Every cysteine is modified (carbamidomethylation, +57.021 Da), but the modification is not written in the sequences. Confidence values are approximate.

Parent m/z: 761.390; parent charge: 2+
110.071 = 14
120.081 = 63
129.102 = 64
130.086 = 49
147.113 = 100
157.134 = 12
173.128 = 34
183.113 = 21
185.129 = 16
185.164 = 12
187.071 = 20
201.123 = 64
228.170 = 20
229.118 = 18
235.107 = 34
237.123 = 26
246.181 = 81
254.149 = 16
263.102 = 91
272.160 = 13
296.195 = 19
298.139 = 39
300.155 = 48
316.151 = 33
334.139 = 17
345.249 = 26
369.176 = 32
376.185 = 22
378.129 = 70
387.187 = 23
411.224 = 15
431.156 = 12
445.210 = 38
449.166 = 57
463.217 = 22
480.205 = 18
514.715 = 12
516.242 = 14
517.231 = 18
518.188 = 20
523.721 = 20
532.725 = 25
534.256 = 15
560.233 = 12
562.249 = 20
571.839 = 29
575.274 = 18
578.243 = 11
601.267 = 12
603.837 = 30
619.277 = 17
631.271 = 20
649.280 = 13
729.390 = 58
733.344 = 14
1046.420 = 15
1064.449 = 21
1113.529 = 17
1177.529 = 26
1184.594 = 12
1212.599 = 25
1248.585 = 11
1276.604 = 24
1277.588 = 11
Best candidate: EADFRPNM(+15.99)SIVVK
ID confidence: high, 95%
Calculated monoisotopic mass: 1520.7657 Da
Backbone bonds with an ion: 6 of 12
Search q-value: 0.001
Termini: one end was not made by the enzyme
Order taken from the database: E1-D3, F4-R5, P6-S9
Annotated peaks: [(120.081, "Imm-F"), (129.102, "y1-18"), (130.086, "y1-17"), (147.113, "y1"), (228.170, "y2-18"), (246.181, "y2"), (334.139, "internal ADF"), (345.249, "y3"), (480.205, "b8-18^2"), (523.721, "b9-18^2"), (532.725, "b9^2"), (571.839, "y10-64^2"), (601.267, "b5-18"), (603.837, "y10^2"), (619.277, "b5"), (729.390, "prec-64^2"), (1064.449, "b9"), (1113.529, "b10-64"), (1177.529, "b10"), (1212.599, "b11-64"), (1276.604, "b11")]

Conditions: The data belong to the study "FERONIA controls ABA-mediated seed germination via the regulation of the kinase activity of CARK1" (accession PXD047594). Sample: Arabidopsis thaliana. Conditions of this sample: material: immunoprecipitated protein; extract: immunoprecipitation, tryptic digest. Digested with trypsin. Note that the data were acquired on Q Exactive HF with HCD fragmentation.